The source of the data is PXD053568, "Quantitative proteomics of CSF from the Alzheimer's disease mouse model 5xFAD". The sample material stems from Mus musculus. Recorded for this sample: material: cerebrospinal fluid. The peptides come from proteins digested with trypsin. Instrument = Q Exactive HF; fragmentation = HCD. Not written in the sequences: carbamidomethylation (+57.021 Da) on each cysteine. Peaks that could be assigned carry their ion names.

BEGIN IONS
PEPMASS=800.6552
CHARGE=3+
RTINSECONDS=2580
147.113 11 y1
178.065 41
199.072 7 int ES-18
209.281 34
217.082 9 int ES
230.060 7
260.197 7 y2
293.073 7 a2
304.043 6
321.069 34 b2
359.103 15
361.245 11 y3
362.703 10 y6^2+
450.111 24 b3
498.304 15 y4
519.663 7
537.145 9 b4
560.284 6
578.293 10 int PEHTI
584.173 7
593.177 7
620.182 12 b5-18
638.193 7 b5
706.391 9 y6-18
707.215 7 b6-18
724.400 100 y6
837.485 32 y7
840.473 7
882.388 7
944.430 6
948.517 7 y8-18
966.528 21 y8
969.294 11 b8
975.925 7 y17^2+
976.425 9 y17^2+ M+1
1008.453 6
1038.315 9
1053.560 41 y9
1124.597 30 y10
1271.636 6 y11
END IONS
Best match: CCESTSEDCM[Oxidation]ASELPEHTIK (99%)
Mods: oxidation on M10; Error: +2.2 ppm; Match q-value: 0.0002; Neutral mass: 2398.944 Da